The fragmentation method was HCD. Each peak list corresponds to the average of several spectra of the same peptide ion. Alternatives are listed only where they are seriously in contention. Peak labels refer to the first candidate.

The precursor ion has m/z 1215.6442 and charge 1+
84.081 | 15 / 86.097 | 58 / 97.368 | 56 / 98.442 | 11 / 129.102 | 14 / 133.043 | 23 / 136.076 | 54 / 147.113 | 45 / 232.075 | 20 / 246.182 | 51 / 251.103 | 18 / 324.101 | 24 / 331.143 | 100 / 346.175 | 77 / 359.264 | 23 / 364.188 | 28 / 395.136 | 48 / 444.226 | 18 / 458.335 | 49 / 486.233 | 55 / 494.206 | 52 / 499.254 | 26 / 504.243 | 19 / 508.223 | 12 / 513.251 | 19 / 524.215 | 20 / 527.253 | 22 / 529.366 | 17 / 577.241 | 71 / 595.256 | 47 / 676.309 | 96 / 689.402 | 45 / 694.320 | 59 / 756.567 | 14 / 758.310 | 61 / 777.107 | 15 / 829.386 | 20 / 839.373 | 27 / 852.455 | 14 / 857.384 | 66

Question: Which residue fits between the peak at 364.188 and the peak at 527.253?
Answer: Subtraction gives 163.065, which matches the residue mass of tyrosine (Y) (163.063).

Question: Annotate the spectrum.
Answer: y1 +K = 147.113, y2 +V = 246.182, y3 +I = 359.264, y4 +V = 458.335, y5 +A = 529.366, y6 +C(cam) = 689.402, y7 +Y = 852.455, b2 +YS = 251.103, b3 +L = 364.188, b4 +Y = 527.253, b6 +C(cam)A = 758.310, b7 +V = 857.384, y1-18 = 129.102, b7-18 = 839.373, a4 = 499.254, a7 = 829.386, C(cam)AV internal = 331.143, YC(cam)A internal = 395.136, C(cam)AVI internal = 444.226, YC(cam)AV internal = 494.206, LYC(cam)A internal = 508.223, SLYC(cam) internal = 524.215, immonium K-17 = 84.081, immonium L/I = 86.097, immonium C(cam) = 133.043, immonium Y = 136.076

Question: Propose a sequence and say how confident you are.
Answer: YSLYC(cam)AVIVK
Reliability: confident

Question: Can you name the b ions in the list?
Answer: b2, b3, b4, b6 and b7.

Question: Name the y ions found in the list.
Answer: y1, y2, y3, y4, y5, y6 and y7.

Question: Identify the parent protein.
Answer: 2,3,4,5-tetrahydropyridine-2,6-dicarboxylate N-succinyltransferase (dapD, P0A9D8), residues 245 to 254.

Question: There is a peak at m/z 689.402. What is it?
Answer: m/z 689.402: y6, the last 6 residues (CAVIVK), charge 1+.